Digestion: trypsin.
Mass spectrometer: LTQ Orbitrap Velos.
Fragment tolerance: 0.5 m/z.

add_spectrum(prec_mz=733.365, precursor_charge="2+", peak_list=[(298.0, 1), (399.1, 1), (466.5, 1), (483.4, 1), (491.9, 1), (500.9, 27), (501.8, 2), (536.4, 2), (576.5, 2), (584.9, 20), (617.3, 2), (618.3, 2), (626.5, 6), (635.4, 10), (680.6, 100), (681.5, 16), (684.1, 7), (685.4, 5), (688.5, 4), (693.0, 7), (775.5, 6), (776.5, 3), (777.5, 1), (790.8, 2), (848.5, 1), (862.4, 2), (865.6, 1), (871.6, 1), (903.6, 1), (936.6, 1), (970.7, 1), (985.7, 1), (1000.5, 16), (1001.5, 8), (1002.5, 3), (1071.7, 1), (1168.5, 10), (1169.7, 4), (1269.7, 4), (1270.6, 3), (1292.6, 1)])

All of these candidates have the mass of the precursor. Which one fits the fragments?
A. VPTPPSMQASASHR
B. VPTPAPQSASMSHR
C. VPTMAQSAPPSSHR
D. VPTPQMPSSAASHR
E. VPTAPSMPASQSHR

(B)

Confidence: 0.99
Assigned peaks: 500.9: y9(2+); 584.9: y11(2+); 617.3: y5; 626.5: y12-18(2+); 635.4: y12(2+); 684.1: y13(2+); 688.5: y6; 775.5: y7; 776.5: y7 isotope; 936.6: b10; 1000.5: y9; 1001.5: y9 isotope; 1168.5: y11; 1169.7: y11 isotope; 1269.7: y12; 1270.6: y12 isotope